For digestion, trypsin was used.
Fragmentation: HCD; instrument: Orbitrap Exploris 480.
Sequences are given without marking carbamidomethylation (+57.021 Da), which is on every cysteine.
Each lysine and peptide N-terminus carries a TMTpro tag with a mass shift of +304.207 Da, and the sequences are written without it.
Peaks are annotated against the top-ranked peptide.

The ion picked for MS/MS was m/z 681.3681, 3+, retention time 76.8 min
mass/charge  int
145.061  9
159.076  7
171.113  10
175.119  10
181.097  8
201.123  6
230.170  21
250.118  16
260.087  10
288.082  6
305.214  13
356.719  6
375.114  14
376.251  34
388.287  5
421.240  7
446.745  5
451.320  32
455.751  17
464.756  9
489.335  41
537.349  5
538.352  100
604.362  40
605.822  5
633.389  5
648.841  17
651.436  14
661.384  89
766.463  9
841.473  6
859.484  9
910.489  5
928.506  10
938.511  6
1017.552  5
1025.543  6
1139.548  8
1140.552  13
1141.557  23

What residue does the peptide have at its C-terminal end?
It is lysine (K).

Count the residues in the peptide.
The peptide is 15 residues long.

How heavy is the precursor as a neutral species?
In daltons, 2041.082, from (m/z − 1.00728) × 3.

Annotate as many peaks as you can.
{"y2": 538.352, "b4": 661.384, "b2": 489.335, "b3": 604.362, "b1": 376.251, "y1": 451.320, "internal-SGDD": 375.114, "y3": 651.436, "tag ion": 305.214, "internal-SGD": 260.087, "b7-H2O": 928.506, "internal-SG": 145.061, "b6": 859.484, "y4": 766.463, "internal-SA": 159.076, "b6-H2O": 841.473, "internal-GDD": 288.082, "y6": 938.511, "internal-IS": 201.123, "y7": 1025.543, "a4": 633.389, "b8": 1017.552}

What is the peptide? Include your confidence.
AIN(deam)GPTSASGDDISK (confidence 99%)